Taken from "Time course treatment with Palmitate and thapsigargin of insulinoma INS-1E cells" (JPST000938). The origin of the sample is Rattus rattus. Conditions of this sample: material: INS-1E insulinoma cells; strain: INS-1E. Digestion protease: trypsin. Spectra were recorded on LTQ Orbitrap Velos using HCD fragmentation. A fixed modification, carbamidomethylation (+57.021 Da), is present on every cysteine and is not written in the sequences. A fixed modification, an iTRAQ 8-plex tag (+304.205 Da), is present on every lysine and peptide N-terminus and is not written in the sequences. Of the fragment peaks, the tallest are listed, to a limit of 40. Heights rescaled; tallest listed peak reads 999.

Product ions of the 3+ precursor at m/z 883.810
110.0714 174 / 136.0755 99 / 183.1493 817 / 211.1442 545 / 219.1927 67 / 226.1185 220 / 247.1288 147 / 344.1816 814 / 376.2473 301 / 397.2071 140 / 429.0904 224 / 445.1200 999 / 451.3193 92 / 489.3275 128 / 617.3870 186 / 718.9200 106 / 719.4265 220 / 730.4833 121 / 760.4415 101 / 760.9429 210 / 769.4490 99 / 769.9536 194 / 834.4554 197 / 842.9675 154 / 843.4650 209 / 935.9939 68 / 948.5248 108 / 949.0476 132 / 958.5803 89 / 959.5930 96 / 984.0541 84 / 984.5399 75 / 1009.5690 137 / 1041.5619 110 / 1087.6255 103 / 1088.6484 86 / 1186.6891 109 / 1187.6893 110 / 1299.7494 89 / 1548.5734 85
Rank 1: ALQLLDEVLHTM(+15.99)PIADPQPLD (very strong, 99%)
Elemental formula: C111[13C]7H193N28[15N]O37S | Source protein: Mothers against decapentaplegic homolog 4 (Smad4, O70437) | Measured neutral mass: 2648.408 Da
Fragment matches:
110.0714 174 immonium H / 136.0755 99 ? / 183.1493 817 ? / 211.1442 545 ? / 219.1927 67 ? / 226.1185 220 ? / 247.1288 147 y2 / 344.1816 814 y3 / 376.2473 301 b1 / 397.2071 140 int(PIAD) / 429.0904 224 ? / 445.1200 999 ? / 451.3193 92 ? / 489.3275 128 b2 / 617.3870 186 b3 / 718.9200 106 b10²⁺ / 719.4265 220 ? / 730.4833 121 b4 / 760.4415 101 b11-H2O²⁺ / 760.9429 210 b11-NH3²⁺ / 769.4490 99 b11²⁺ / 769.9536 194 ? / 834.4554 197 b12-NH3²⁺ / 842.9675 154 b12²⁺ / 843.4650 209 b12²⁺ iso1 / 935.9939 68 ? / 948.5248 108 ? / 949.0476 132 ? / 958.5803 89 b6 / 959.5930 96 b6 iso1 / 984.0541 84 ? / 984.5399 75 ? / 1009.5690 137 ? / 1041.5619 110 ? / 1087.6255 103 b7 / 1088.6484 86 ? / 1186.6891 109 b8 / 1187.6893 110 b8 iso1 / 1299.7494 89 b9 / 1548.5734 85 ?